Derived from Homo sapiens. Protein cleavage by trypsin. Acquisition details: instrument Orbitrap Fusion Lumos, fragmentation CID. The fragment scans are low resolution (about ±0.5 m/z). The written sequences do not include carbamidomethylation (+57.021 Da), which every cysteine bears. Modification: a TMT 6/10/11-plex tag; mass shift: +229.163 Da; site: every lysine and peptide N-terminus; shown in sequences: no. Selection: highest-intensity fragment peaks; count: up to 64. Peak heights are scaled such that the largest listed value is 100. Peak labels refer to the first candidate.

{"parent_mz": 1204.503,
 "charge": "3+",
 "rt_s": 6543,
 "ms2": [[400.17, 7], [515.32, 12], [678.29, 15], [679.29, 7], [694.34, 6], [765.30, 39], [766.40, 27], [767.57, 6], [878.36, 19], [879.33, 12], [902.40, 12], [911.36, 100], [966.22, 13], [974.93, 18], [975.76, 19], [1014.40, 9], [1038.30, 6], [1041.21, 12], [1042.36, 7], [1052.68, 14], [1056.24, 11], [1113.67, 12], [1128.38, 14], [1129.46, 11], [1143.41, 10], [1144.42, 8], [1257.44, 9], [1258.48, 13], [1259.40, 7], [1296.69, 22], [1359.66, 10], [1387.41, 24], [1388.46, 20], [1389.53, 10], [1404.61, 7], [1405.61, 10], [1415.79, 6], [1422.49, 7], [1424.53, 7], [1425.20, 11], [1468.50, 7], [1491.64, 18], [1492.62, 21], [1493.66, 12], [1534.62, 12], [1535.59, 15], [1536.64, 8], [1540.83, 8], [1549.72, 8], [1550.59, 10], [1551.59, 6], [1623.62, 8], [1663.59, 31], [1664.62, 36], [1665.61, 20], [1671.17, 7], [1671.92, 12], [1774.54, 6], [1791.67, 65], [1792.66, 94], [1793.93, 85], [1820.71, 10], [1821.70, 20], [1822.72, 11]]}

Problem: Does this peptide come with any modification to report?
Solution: Yes. Mods: phosphorylation on T4.

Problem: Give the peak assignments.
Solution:
| m/z | ion |
|---|---|
| 400.17 | y3 +QPR |
| 515.32 | y4 +D |
| 678.29 | y5 +Y |
| 765.30 | y6 +S |
| 878.36 | y7 +L |
| 1128.38 | y9 +SY |
| 1257.44 | y10 +E |
| 1404.61 | y11 +F |
| 1491.64 | y12 +S |
| 1820.71 | y15 +PTM |
| 911.36 | y15(2+) |
| 974.93 | y16(2+) +Q |
| 1422.49 | y23(2+) |
| 1014.40 | b6 |
| 1143.41 | b7 +E |
| 1258.48 | b8 +D |
| 1387.41 | b9 +E |
| 1534.62 | b10 +F |
| 1663.59 | b11 +E |
| 1791.67 | b12 +Q |
| 1424.53 | b21(2+) |
| 1774.54 | b12-NH3 |
| 902.40 | y15-NH3(2+) or y15-H2O(2+) |
| 679.29 | y5 M+1 |
| 879.33 | y7 M+1 |
| 1129.46 | y9 M+1 |
| 1144.42 | b7 M+1 |
| 1259.40 | b8 M+1 |
| 1388.46 | b9 M+1 |
| 1535.59 | b10 M+1 |
| 1664.62 | b11 M+1 |

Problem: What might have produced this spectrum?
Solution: VEET(ph)DMEDEFEQPTMSFESYLSYDQPR (very high)

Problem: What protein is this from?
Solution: Elongin-A (ELOA, Q14241), residues 391 to 417.

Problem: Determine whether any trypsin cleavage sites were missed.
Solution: No.

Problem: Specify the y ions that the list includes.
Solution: y3, y4, y5, y6, y7, y9, y10, y11, y12, y15, y16 and y23.